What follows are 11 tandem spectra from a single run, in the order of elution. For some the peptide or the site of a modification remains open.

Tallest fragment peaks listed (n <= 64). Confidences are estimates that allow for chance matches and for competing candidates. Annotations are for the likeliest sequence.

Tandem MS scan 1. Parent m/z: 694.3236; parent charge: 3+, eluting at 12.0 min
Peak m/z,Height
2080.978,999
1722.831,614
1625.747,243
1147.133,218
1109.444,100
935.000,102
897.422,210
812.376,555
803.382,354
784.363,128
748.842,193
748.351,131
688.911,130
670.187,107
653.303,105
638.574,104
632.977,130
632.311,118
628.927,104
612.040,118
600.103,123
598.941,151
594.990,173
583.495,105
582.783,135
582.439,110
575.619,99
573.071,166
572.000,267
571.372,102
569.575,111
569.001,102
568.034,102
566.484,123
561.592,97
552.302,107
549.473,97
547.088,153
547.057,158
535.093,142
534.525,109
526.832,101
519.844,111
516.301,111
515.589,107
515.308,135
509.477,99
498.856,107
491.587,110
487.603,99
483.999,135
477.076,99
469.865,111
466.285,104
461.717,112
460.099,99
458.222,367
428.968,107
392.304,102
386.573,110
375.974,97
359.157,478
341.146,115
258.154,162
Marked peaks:
y4: 515.31
y4^2: 258.15
y10^2: 582.78
y13^2: 748.35
y15^2: 812.38
y16: 1722.83
y17^2: 897.42
y18^3: 632.31
b4: 359.16
b5: 458.22
y15-H2O^2: 803.38
b4-H2O: 341.15
p: 2080.98
Suggested sequence: ADTAVGATTEPEH[Carbamidomethyl]GGDPSRR [0.30]; else other [0.70]

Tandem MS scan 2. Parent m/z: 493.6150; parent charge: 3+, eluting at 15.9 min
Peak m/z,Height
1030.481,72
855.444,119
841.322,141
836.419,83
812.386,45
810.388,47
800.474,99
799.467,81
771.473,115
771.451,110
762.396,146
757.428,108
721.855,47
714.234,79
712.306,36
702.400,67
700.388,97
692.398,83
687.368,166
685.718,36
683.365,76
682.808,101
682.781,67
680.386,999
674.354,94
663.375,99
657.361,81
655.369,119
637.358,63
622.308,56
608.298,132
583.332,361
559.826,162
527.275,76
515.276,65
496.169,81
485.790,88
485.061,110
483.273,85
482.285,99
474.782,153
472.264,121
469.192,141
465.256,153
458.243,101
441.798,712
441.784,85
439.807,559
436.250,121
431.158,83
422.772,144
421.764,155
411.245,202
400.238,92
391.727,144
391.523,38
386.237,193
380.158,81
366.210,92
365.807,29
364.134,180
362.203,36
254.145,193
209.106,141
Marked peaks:
y3: 411.25
y4: 482.29
y5: 583.33
y6: 680.39
y10^2: 559.83
b4: 458.24
b5: 515.28
b6: 700.39
b7: 799.47
b7^2: 400.24
y4-NH3: 465.26
y12-H2O^2: 702.40
b6-NH3: 683.37
b7-NH3^2: 391.73
Suggested sequence: GFRPGK[Carbamidomethyl]VPTAHVR [0.90]

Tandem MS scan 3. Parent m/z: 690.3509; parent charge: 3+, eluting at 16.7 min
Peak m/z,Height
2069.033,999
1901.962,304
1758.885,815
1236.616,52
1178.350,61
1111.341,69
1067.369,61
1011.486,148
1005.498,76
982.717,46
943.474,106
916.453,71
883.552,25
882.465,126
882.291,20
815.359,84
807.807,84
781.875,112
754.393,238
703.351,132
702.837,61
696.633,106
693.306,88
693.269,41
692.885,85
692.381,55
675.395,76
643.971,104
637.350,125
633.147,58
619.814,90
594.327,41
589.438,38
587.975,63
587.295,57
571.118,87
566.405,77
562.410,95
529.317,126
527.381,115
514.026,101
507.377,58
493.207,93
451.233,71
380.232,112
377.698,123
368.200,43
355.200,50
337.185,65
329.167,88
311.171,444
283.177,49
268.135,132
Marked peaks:
y5^2: 329.17
y6: 754.39
y6^2: 377.70
y9: 1011.49
y11: 1236.62
y13^2: 702.84
y15^2: 781.88
y17: 1758.89
b4: 311.17
b7: 594.33
a4: 283.18
p: 2069.03
internal PAAP: 337.19
internal APVS: 355.20
Suggested sequence: APAAPVSAPAPQAADPHAHHR [0.90]

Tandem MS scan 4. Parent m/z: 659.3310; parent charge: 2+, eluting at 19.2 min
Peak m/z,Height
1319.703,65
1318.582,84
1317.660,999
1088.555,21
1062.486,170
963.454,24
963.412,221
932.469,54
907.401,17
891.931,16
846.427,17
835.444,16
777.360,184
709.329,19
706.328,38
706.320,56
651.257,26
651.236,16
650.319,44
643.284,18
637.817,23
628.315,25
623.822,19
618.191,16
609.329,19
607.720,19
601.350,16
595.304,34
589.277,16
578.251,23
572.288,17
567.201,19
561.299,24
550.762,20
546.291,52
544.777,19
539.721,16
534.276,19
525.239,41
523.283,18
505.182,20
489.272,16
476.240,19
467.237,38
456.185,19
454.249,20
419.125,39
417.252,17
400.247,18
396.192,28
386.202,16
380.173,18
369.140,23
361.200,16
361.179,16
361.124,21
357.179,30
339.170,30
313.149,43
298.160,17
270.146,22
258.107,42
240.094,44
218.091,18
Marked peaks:
y5: 609.33
y7: 932.47
y9: 1088.56
y9^2: 544.78
y10^2: 595.30
y11^2: 623.82
b5: 386.20
b7: 709.33
y6-NH3^2: 361.18
p-H2O^2: 650.32
p: 1317.66
Suggested sequence: AGTGVH[Carbamidomethyl]ESFTVR [0.35]; else other [0.65]

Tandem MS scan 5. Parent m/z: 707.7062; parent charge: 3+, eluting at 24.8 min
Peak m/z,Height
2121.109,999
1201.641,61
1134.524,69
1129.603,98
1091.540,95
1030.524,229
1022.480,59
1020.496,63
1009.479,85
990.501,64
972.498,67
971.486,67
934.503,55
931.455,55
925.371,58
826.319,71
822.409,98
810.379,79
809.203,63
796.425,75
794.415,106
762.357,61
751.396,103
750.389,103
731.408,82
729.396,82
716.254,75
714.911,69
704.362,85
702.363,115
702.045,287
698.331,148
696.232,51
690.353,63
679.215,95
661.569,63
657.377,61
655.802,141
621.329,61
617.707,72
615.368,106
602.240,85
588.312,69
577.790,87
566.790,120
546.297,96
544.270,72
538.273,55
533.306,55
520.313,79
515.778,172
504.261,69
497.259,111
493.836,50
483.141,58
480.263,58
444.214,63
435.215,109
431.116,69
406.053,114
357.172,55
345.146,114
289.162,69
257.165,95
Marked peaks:
y5: 615.37
y6: 729.40
y8: 931.46
y9: 1030.52
y10: 1129.60
b6: 621.33
b8: 822.41
b11^2: 546.30
b5-H2O: 504.26
b7-H2O: 690.35
a8: 794.42
p: 2121.11
Suggested sequence: EAALHVSNVAVVDSNGK[Carbamidomethyl]PTR [0.35]; else other [0.65]

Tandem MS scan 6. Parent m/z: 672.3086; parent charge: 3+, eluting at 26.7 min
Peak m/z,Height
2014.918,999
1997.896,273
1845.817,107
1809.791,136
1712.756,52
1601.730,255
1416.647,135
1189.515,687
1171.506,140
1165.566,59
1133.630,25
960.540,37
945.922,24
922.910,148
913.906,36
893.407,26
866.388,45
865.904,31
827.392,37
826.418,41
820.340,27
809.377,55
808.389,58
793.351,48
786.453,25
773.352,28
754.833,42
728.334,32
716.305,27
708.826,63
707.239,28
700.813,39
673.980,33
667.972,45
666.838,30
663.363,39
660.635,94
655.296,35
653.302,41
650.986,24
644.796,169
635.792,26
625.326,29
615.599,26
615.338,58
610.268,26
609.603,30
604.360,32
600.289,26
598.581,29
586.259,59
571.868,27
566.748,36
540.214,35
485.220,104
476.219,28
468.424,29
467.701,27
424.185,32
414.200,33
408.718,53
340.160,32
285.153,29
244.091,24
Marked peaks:
y6^2: 408.72
y7^2: 485.22
y8^2: 566.75
y9: 1189.52
y10^2: 644.80
y11: 1416.65
y11^2: 708.83
y13: 1601.73
y14^2: 865.90
y15^2: 922.91
y16^3: 653.30
b3: 285.15
b4: 414.20
b8: 826.42
y7-H2O^2: 476.22
y9-H2O: 1171.51
y9-H2O^2: 586.26
y10-H2O^2: 635.79
y14-H2O: 1712.76
y15-H2O^2: 913.91
b8-H2O: 808.39
b8-NH3: 809.38
b9-NH3: 866.39
p: 2014.92
Suggested sequence: GLNEGQQVGYELEQDRR and an aluminium ion in place of three protons (+23.958 Da), position not fixed by the fragments [0.90]

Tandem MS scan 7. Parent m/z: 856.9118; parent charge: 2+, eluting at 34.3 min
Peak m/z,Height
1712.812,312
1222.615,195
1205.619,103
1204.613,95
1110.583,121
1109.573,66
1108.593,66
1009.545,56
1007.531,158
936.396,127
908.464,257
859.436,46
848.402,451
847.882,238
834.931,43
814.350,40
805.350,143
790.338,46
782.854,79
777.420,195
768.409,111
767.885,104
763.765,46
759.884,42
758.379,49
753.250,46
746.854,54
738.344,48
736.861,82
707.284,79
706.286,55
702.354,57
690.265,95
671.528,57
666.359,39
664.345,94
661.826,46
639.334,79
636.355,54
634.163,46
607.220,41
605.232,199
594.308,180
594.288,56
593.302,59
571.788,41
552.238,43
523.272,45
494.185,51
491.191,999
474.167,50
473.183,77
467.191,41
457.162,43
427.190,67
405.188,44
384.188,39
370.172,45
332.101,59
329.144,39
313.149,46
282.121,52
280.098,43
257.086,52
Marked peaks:
y2: 280.10
y4: 491.19
y5: 605.23
y6: 706.29
y7: 805.35
y8: 936.40
b6: 593.30
b7: 664.35
b8: 777.42
b9: 908.46
b10: 1007.53
b11: 1108.59
b12: 1222.62
b15^2: 767.89
y4-H2O: 473.18
y4-NH3: 474.17
b4-H2O: 405.19
b12-H2O: 1204.61
b12-NH3: 1205.62
p-NH3^2: 848.40
p: 1712.81
internal TNP: 313.15
internal TNPN: 427.19
Suggested sequence: LGDHVAAIMVTNPNTC[Carbamidomethyl] [0.99]

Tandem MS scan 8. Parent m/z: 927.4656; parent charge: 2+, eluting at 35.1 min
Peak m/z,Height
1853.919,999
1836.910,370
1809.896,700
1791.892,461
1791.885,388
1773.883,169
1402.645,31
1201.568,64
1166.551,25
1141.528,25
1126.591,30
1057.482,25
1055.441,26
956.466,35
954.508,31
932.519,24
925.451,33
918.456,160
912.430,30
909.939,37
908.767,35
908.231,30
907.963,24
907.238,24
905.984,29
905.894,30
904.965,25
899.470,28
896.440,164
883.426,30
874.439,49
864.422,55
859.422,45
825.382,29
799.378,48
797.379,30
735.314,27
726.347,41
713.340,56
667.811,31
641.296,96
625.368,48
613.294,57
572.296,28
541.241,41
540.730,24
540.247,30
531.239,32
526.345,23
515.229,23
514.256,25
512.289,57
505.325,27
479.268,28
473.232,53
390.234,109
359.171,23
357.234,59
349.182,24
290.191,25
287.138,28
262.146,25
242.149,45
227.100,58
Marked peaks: nothing assigned
Suggested sequence: not identified

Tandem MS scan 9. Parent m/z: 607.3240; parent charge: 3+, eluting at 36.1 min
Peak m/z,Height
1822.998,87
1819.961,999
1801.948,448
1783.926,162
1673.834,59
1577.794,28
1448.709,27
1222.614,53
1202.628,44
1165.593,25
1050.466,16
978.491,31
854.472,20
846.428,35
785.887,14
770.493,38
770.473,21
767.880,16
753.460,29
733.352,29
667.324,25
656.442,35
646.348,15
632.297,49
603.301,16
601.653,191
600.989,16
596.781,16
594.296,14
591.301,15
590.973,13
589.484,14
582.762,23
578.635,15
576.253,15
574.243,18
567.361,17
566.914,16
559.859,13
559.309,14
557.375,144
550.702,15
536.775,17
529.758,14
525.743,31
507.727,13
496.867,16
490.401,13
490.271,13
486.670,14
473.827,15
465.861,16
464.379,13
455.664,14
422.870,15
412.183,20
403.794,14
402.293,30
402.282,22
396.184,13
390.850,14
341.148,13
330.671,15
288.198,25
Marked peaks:
y2: 288.20
y5: 557.38
y6: 656.44
y7: 770.49
y11: 1165.59
y12: 1222.61
y14^2: 733.35
y16^2: 846.43
b8: 854.47
b10: 1050.47
b10^2: 525.74
b11^2: 582.76
b12^2: 632.30
y7-NH3: 753.46
y12-NH3^2: 603.30
y13-NH3^2: 667.32
y16-H2O: 1673.83
b11-NH3^2: 574.24
p-NH3^3: 601.65
p: 1819.96
Suggested sequence: KLLDQGQAGDNVGVLLR with an aluminium ion in place of three protons (+23.958 Da) (unlocalised) [0.90]

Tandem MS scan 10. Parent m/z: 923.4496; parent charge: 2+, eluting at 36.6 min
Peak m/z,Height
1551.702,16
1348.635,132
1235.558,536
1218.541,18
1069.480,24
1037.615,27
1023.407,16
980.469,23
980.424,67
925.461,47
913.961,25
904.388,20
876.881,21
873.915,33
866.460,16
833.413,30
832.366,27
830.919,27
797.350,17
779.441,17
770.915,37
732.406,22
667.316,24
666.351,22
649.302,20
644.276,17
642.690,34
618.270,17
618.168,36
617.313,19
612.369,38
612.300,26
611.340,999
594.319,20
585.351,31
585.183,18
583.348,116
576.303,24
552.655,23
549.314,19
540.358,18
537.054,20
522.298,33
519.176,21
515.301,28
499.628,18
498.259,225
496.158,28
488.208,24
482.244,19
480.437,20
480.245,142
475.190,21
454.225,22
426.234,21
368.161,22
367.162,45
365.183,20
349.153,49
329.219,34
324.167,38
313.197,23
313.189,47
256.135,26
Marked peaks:
y5: 667.32
y8: 980.42
y11: 1235.56
y11^2: 618.27
y12: 1348.64
b5: 498.26
b6: 611.34
b8: 779.44
b9: 866.46
y5-H2O: 649.30
y11-NH3: 1218.54
b4-H2O: 367.16
b5-H2O: 480.25
a6: 583.35
Suggested sequence: ADPTLIPASPSEDDYVR [0.85]; else other [0.15]

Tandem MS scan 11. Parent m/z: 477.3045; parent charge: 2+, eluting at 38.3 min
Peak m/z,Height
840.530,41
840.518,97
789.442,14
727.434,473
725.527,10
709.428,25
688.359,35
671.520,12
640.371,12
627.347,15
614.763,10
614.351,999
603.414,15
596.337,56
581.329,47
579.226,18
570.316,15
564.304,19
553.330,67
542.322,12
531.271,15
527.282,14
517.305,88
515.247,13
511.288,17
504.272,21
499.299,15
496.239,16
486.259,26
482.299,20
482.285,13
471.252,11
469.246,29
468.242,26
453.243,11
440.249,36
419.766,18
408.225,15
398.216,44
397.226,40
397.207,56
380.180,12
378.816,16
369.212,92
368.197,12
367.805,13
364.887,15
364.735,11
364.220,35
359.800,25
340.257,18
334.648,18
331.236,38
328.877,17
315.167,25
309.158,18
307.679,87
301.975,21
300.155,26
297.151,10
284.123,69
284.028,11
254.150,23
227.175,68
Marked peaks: nothing assigned
Suggested sequence: no reliable match

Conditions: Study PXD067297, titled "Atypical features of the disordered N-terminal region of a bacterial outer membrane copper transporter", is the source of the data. The sample material stems from Caulobacter vibrioides NA1000. Sample conditions: strain: NA1000; medium: PYE. Protease for the digest: trypsin. The experiment used timsTOF Pro as its mass spectrometer.